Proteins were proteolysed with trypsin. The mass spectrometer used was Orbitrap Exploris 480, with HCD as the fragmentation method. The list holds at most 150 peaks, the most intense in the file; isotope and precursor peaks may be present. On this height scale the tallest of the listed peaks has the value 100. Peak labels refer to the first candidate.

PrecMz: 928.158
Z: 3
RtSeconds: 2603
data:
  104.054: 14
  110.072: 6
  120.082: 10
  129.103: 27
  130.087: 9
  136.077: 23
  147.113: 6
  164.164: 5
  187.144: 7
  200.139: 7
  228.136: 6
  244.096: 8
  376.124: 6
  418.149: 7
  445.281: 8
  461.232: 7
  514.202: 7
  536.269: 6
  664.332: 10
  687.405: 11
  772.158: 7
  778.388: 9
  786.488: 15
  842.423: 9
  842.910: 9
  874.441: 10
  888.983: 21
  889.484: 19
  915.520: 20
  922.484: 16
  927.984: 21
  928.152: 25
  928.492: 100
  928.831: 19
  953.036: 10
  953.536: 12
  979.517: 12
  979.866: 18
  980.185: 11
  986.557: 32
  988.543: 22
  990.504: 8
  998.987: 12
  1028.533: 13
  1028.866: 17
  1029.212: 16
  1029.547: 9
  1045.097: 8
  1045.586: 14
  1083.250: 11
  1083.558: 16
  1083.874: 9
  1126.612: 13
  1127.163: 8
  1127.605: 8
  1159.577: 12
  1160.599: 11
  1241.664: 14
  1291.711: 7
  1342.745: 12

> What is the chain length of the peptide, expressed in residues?
The peptide has 25 residues.

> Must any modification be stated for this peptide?
Negative.

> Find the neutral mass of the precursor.
Subtract 1.00728 from the m/z and multiply the result by 3: 2781.452 Da.

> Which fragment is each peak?
986.557 -> y9 | 129.103 -> y1-H2O | 136.077 -> imm. Y | 988.543 -> y18 2+ | 888.983 -> y16 2+ | 915.520 -> y8 | 889.484 -> y16 2+ 13C | 922.484 -> precursor-NH3 3+ | 786.488 -> y7 | 104.054 -> imm. M | 1126.612 -> y20 2+ | 998.987 -> b18 2+ | 1342.745 -> y12 | 953.536 -> y17 2+ 13C | 687.405 -> y6 | 1160.599 -> b21-H2O 2+ | 953.036 -> y17 2+ | 664.332 -> b12 2+ | 842.423 -> b15 2+ | 130.087 -> y1-NH3 | 778.388 -> b14 2+ | 445.281 -> y4 | 1045.097 -> y19 2+ | 244.096 -> int. DQ | 990.504 -> b18-NH3 2+ | 200.139 -> int. AK | 514.202 -> b5-NH3 | 110.072 -> imm. H | 228.136 -> int. NL | 147.113 -> y1

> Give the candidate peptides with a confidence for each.
LGMNDYLAKPHSIDQLAEVLEANLK (99%)

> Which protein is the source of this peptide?
histidine kinase (C3Y92_06260, A0A4P6HI88, Solidesulfovibrio carbinolicus), residues 620 to 644.

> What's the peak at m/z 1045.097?
m/z 1045.097 is labelled y19 2+, which refers to the last 19 residues (LAKPHSIDQLAEVLEANLK), charge 2+.

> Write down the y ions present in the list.
y1, y4, y6, y7, y8, y9, y12, y16, y17, y18, y19 and y20.